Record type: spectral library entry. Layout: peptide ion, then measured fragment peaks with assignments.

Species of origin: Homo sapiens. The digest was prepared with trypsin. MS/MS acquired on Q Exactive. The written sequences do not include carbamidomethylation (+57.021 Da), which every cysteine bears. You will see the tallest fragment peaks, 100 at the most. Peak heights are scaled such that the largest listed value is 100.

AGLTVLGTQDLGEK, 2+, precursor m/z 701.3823
mz=120.081 int=1
mz=129.103 int=2 <y1-H2O>
mz=136.076 int=1
mz=147.113 int=1 <y1>
mz=172.072 int=1
mz=173.128 int=1 <int TV-CO>
mz=178.053 int=4
mz=185.128 int=2
mz=197.129 int=3 <int LT-H2O>
mz=201.123 int=2 <int TV>
mz=210.025 int=3
mz=214.155 int=5 <a3>
mz=215.139 int=2 <int LT>
mz=224.139 int=1 <b3-H2O>
mz=228.134 int=1
mz=240.134 int=1
mz=242.113 int=1
mz=242.150 int=5 <b3>
mz=261.156 int=2
mz=272.161 int=2 <int GLT>
mz=285.158 int=2
mz=296.197 int=1 <int LTV-H2O>
mz=299.172 int=1
mz=311.171 int=2
mz=314.208 int=1 <int LTV>
mz=325.187 int=6 <b4-H2O>
mz=329.184 int=1
mz=333.178 int=4 <y3>
mz=338.210 int=3
mz=343.198 int=2 <b4>
mz=353.220 int=2
mz=355.235 int=1
mz=369.254 int=1
mz=374.240 int=2
mz=379.231 int=1
mz=388.191 int=2
mz=396.262 int=2
mz=422.543 int=2
mz=424.256 int=8 <b5-H2O>
mz=446.263 int=8 <y4>
mz=456.214 int=2
mz=487.323 int=3
mz=533.288 int=4
mz=559.284 int=4
mz=561.291 int=2 <y5>
mz=646.377 int=8
mz=717.413 int=8
mz=790.393 int=6 <y7>
mz=832.421 int=12
mz=847.417 int=69 <y8>
mz=960.500 int=100 <y9>
mz=1047.533 int=31
mz=1059.569 int=20 <y10>
mz=1160.612 int=46 <y11>
Assignment confidence: very high

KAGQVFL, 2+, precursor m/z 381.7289
mz=120.081 int=30 <F immonium>
mz=130.086 int=1
mz=132.102 int=6 <y1>
mz=147.113 int=3
mz=175.119 int=1
mz=187.144 int=5
mz=215.139 int=1
mz=233.165 int=9
mz=243.134 int=6
mz=260.197 int=5
mz=261.159 int=2 <y2-H2O>
mz=272.136 int=11
mz=279.170 int=7 <y2>
mz=385.220 int=30 <b4>
mz=456.293 int=69 <a5>
mz=484.287 int=94 <b5>
mz=603.362 int=100 <a6>
mz=631.357 int=42 <b6>
Assignment confidence: high

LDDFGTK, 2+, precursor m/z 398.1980
mz=120.081 int=2 <F immonium>
mz=129.102 int=3 <y1-H2O>
mz=130.086 int=2 <y1-NH3>
mz=136.076 int=3
mz=147.113 int=4 <y1>
mz=175.119 int=3
mz=183.113 int=2
mz=201.123 int=4 <a2>
mz=217.082 int=3
mz=229.118 int=1 <b2>
mz=230.150 int=1 <y2-H2O>
mz=244.166 int=2
mz=248.161 int=5 <y2>
mz=287.083 int=2
mz=288.135 int=2
mz=305.182 int=7 <y3>
mz=317.107 int=2
mz=321.635 int=2
mz=416.226 int=2
mz=452.251 int=23 <y4>
mz=490.050 int=3
mz=524.663 int=3
mz=550.298 int=19
mz=567.277 int=30 <y5>
mz=664.287 int=7 <y6-H2O>
mz=682.304 int=100 <y6>
Assignment confidence: very high

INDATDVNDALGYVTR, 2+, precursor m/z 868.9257
mz=229.155 int=2
mz=230.077 int=1 <int ND>
mz=276.167 int=2 <y2>
mz=301.115 int=2 <int NDA>
mz=343.161 int=7 <b3>
mz=369.176 int=2
mz=375.236 int=4 <y3>
mz=384.152 int=2
mz=414.198 int=1 <b4>
mz=517.189 int=1
mz=538.298 int=3 <y4>
mz=595.321 int=19 <y5>
mz=616.257 int=1
mz=708.404 int=14 <y6>
mz=779.442 int=33 <y7>
mz=894.469 int=20 <y8>
mz=991.480 int=8 <y9-NH3>
mz=1008.511 int=100 <y9>
mz=1107.579 int=59 <y10>
mz=1222.609 int=86 <y11>
mz=1305.636 int=8 <y12-H2O>
mz=1323.657 int=98 <y12>
mz=1394.687 int=31 <y13>
mz=1509.723 int=47 <y14>
Assignment confidence: very high